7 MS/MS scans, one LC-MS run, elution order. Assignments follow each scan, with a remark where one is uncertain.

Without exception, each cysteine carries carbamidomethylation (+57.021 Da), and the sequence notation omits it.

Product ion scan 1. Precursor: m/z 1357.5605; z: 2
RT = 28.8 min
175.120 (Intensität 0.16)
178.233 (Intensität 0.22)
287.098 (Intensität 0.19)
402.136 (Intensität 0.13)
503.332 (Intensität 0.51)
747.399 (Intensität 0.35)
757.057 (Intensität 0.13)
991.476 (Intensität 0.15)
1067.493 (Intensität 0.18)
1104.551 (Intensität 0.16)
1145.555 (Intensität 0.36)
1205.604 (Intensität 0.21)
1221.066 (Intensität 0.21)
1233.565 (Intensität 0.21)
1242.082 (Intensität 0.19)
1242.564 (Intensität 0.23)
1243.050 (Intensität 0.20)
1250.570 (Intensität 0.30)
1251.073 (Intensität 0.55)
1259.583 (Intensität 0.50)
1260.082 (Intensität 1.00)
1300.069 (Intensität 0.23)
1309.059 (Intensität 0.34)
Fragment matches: 175.120 y1; 287.098 b3; 503.332 y4; 747.399 y6; 991.476 y8; 1104.551 y9; 1205.604 y10
Candidates:
- NDGVKES(ph)SES(ph)TNTTIEDEDTKVR | unlikely
- NDGVKESS(ph)ES(ph)TNTTIEDEDTKVR | unlikely
- NDGVKES(ph)S(ph)ESTNTTIEDEDTKVR | unlikely
- NDGVKESSES(ph)T(ph)NTTIEDEDTKVR | unlikely

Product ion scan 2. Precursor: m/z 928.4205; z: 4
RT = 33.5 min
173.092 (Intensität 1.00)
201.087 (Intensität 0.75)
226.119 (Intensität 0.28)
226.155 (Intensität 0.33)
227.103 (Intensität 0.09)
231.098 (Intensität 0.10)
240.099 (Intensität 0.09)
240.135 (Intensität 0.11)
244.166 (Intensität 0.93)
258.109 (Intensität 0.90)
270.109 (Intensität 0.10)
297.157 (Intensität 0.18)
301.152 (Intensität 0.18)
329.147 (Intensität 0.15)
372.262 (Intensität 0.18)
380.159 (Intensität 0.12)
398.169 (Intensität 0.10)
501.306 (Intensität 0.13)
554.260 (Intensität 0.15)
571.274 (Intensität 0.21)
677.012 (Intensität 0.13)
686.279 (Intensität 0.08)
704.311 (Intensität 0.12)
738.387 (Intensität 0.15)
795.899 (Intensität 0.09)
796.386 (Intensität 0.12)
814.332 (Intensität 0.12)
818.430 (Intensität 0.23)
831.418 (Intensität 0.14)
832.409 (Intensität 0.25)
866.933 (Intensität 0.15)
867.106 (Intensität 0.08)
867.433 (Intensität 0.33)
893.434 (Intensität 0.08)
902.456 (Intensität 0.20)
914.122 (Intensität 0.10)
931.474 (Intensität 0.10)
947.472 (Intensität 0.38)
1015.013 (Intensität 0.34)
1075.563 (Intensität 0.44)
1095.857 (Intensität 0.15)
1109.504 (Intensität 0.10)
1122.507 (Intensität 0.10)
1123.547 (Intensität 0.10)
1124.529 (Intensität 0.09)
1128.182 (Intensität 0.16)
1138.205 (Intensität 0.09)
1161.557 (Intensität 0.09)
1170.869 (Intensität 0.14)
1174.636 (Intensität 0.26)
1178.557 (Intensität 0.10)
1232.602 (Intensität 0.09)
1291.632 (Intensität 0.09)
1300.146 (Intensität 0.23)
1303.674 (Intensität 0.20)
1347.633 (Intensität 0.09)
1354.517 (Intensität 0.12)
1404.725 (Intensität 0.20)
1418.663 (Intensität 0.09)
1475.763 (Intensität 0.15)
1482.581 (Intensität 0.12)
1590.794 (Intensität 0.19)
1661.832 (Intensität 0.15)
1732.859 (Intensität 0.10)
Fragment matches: 173.092 a2; 201.087 b2; 226.119 internal PQ; 226.155 y2-H2O; 227.103 internal EP; 231.098 internal TE; 240.099 b3-H2O; 244.166 y2; 258.109 b3; 297.157 internal PQA; 301.152 a4; 329.147 b4; 372.262 y3; 501.306 y4; 554.260 internal PQAAAD; 571.274 internal PKESE; 677.012 y19³⁺; 738.387 y13²⁺; 795.899 y14²⁺; 818.430 y7; 831.418 y15²⁺; 866.933 y16²⁺; 867.106 y24³⁺; 902.456 y17²⁺; 947.472 y8; 1015.013 y19²⁺; 1075.563 y9; 1128.182 y31³⁺; 1170.869 y33³⁺; 1174.636 y10; 1178.557 y22-H2O²⁺; 1291.632 y24-NH3²⁺; 1300.146 y24²⁺; 1303.674 y11; 1404.725 y12; 1475.763 y13; 1590.794 y14; 1661.832 y15; 1732.859 y16
Candidates:
- AEGAGTEEEGT(ph)PKESEPQAAADATEVKESTEEKPK | possible
- AEGAGT(ph)EEEGTPKESEPQAAADATEVKESTEEKPK | unlikely
- AEGAGTEEEGTPKES(ph)EPQAAADATEVKESTEEKPK | unlikely
Taxon: Mus musculus

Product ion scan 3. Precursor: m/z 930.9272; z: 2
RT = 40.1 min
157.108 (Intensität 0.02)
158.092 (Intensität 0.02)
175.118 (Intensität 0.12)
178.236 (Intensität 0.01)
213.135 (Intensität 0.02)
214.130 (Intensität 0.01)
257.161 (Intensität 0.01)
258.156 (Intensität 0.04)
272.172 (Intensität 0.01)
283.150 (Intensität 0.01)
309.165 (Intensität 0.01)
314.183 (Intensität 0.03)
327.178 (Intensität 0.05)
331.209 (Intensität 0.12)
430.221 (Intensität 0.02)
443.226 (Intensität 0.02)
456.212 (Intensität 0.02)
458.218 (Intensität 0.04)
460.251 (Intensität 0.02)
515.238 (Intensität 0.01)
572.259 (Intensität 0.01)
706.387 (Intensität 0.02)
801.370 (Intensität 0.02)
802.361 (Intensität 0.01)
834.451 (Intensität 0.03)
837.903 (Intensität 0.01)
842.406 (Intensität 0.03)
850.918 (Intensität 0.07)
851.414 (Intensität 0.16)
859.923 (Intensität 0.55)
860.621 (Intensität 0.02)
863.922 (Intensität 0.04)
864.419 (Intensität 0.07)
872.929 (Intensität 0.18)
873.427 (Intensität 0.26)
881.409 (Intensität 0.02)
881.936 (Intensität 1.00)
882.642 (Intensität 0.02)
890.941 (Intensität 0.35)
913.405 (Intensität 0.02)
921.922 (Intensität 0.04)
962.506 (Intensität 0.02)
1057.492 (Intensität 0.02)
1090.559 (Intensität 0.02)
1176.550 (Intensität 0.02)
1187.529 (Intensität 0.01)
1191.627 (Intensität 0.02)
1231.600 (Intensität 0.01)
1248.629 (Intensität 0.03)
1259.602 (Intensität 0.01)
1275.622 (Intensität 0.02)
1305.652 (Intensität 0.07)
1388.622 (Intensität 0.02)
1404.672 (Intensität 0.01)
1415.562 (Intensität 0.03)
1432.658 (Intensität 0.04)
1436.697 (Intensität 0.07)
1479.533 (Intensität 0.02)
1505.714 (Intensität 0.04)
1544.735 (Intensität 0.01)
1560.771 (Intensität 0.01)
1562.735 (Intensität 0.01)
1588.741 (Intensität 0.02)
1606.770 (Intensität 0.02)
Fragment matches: 157.108 y1-H2O; 158.092 y1-NH3; 175.118 y1; 257.161 y2-NH3; 258.156 b2; 314.183 y3-NH3; 327.178 b3-H3PO4; 331.209 y3; 443.226 y4-NH3; 458.218 b4-H3PO4; 460.251 y4; 515.238 b5-H3PO4; 572.259 b6-H3PO4; 706.387 y6; 801.370 b8-H3PO4; 834.451 y7; 881.936 parent-H3PO4²⁺; 921.922 parent-H2O²⁺; 962.506 y8; 1057.492 b10-H3PO4; 1090.559 y9; 1231.600 y11-NH3; 1248.629 y11; 1305.652 y12; 1432.658 b13-H3PO4; 1436.697 y13; 1505.714 y14-H3PO4; 1588.741 b15-H3PO4; 1606.770 y15-H3PO4
Candidates:
- RTS(ph)MGGTQQQFVEGVR | confident
Modified residues: phosphorylation on S3
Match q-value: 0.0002
Taxon: Mus musculus

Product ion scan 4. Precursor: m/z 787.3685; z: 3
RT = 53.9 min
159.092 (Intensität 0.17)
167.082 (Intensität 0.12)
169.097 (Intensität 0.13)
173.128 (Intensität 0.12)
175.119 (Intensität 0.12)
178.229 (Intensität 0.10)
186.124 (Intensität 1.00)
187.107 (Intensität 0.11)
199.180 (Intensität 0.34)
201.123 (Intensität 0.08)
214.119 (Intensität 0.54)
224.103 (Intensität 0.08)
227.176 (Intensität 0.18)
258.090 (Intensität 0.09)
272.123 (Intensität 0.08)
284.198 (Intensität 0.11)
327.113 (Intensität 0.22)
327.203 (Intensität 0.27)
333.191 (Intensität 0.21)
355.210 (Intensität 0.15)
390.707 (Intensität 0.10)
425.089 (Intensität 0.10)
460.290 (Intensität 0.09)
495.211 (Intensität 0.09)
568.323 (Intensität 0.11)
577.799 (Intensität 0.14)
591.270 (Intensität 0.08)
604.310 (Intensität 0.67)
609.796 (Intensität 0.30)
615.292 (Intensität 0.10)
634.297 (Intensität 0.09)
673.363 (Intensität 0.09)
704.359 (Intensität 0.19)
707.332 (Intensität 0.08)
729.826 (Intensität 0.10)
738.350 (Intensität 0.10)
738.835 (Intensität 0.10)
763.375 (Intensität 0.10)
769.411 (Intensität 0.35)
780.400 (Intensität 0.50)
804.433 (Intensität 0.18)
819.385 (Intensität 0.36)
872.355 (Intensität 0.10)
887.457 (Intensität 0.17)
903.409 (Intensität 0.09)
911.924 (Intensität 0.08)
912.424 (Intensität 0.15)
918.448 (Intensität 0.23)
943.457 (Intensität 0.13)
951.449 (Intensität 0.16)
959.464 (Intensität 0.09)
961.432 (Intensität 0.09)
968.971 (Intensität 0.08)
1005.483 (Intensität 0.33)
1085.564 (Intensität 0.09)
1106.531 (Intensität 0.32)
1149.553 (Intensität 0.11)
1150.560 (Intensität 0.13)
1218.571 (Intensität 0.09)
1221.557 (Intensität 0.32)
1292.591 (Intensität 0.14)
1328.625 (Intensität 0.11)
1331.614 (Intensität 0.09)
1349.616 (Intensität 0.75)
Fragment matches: 159.092 Imm-W; 186.124 a2; 201.123 y2-NH3; 214.119 b2; 327.203 b3; 355.210 y3; 390.707 y7²⁺; 495.211 internal WGNH; 568.323 y5; 634.297 internal PDVNHA; 763.375 y7-NH3; 780.400 y7; 911.924 y16-H3PO4²⁺; 912.424 y16-H3PO4²⁺ isotope; 943.457 y8; 1328.625 y12-H3PO4
Candidates:
- NVIIWGNHSS(ph)TQYPDVNHAK | possible
- NVIIWGNHS(ph)STQYPDVNHAK | unlikely
- NVIIWGNHSST(ph)QYPDVNHAK | unlikely
Taxon: Mus musculus

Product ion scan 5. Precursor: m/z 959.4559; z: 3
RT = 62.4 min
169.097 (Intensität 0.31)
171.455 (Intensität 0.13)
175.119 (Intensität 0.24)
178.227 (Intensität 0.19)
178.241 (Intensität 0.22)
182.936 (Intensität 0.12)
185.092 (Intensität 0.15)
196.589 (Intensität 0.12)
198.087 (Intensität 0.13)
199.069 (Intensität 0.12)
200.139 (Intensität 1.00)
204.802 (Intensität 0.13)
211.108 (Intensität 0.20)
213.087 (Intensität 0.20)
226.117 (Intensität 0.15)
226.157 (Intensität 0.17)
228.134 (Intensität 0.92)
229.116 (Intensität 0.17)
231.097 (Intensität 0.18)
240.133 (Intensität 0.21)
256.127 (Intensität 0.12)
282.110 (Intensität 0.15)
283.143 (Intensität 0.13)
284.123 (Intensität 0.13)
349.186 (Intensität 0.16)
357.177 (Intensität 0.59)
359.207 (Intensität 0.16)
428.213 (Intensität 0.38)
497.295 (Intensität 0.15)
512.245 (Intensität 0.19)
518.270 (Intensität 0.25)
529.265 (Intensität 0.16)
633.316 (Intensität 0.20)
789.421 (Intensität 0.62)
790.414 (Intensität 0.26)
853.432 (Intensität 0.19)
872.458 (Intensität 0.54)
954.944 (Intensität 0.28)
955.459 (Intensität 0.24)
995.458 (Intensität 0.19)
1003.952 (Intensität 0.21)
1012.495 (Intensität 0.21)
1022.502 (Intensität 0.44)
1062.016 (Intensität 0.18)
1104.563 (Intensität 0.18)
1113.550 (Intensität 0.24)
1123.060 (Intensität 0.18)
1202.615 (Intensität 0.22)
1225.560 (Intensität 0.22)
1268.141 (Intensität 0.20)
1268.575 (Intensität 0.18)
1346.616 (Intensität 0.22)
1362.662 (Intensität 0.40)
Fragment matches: 175.119 y1; 200.139 a2; 211.108 b2-NH3; 213.087 internal ET-H2O; 228.134 b2; 229.116 internal VE; 231.097 internal ET; 357.177 b3; 428.213 b4; 518.270 y4; 789.421 y7; 853.432 b8-NH3; 872.458 y8-H3PO4; 1003.952 y18²⁺; 1062.016 y20-H3PO4²⁺; 1202.615 y11-H3PO4
Candidates:
- NLEAVETLGSTSTICSDKT(ph)GTLTQNR | likely
- NLEAVETLGSTSTICSDKTGT(ph)LTQNR | unlikely

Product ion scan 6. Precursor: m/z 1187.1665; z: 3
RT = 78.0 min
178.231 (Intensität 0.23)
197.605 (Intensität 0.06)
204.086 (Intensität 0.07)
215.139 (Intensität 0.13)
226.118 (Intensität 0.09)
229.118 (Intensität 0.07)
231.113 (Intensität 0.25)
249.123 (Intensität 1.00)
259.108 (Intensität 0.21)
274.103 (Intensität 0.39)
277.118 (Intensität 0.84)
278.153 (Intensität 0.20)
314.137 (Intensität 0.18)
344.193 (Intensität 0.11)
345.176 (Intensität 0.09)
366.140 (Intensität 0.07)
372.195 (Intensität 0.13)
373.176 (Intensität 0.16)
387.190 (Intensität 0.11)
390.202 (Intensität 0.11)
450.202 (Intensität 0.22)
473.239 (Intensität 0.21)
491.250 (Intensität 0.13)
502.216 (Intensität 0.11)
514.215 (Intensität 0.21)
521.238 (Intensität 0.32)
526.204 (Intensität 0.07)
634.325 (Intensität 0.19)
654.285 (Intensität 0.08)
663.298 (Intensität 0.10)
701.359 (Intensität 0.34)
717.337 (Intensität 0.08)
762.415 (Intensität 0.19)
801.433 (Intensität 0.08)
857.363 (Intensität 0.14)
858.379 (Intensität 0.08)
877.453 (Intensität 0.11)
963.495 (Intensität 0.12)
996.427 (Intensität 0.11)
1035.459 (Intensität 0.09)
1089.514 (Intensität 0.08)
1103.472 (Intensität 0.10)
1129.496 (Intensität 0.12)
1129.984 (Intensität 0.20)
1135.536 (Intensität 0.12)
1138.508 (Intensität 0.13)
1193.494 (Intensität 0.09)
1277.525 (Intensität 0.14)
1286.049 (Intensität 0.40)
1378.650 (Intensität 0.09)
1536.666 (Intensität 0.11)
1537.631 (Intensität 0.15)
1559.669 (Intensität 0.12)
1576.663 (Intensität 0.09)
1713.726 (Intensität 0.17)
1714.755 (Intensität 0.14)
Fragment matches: 215.139 internal IT; 229.118 internal VE; 249.123 a2; 259.108 b2-H2O; 274.103 internal TGD; 277.118 b2; 278.153 y2; 314.137 internal PTD; 372.195 b3-H2O; 387.190 internal ITGD; 390.202 b3; 450.202 y4; 473.239 b4-H2O; 491.250 b4; 502.216 internal EEDK; 514.215 internal PTDAE; 521.238 y5; 634.325 y6; 663.298 b6; 762.415 y7; 857.363 y15-H3PO4²⁺; 877.453 y8; 1089.514 b10; 1129.496 y20-H3PO4²⁺; 1135.536 y10; 1286.049 y23-H3PO4²⁺; 1536.666 y28-H3PO4²⁺; 1576.663 y14-H3PO4; 1713.726 y15-H3PO4
Candidates:
- EFITGDVEPTDAESAWHS(ph)ENEEEDKLAGDMK | confident
Modified residues: phosphorylation on S18
Taxon: Mus musculus

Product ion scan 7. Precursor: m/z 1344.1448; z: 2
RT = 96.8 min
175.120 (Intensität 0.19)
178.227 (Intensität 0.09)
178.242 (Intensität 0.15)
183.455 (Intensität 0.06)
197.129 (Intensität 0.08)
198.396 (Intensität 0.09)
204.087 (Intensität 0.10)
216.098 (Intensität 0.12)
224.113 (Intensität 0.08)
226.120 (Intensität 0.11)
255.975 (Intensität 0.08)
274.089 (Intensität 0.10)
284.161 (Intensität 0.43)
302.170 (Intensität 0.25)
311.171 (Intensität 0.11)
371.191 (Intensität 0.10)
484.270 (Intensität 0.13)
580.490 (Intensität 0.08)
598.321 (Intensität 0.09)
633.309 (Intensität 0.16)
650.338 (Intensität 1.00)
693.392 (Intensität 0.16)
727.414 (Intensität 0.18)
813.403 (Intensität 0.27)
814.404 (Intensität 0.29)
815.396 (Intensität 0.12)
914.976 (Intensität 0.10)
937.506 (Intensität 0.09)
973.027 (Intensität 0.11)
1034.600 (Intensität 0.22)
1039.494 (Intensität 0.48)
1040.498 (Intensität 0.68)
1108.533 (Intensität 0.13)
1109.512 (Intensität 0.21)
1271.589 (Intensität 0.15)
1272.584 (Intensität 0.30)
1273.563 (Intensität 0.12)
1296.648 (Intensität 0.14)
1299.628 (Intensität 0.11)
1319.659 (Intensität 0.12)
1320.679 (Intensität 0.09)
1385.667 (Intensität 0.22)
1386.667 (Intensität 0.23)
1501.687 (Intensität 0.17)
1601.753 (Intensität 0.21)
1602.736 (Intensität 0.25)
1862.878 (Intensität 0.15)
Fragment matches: 175.120 y1; 284.161 b3-H2O; 302.170 b3; 598.321 b6-H2O; 633.309 y6-NH3; 650.338 y6; 813.403 y7; 1039.494 y9; 1108.533 y10-H3PO4; 1271.589 y11-H3PO4
Candidates:
- STLINSLFLTDLYS(ph)PEYPGPSHR | probable
Modified residues: phosphorylation on S14
Taxon: Mus musculus

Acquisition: The sample analysed here came from Mus musculus. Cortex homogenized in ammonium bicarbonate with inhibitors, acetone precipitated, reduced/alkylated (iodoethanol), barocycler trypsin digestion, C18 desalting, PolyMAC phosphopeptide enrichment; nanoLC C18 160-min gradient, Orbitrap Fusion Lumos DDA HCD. Sample conditions: strain: C57; material: sensorimotor cortex homogenate; treatment: monomeric alpha-synuclein (control); time: 3 months post-injection; extract: phosphopeptide enrichment (PolyMAC). Proteolysis: trypsin. The peptide ions were fragmented by HCD; the mass spectrometer was Orbitrap Fusion Lumos.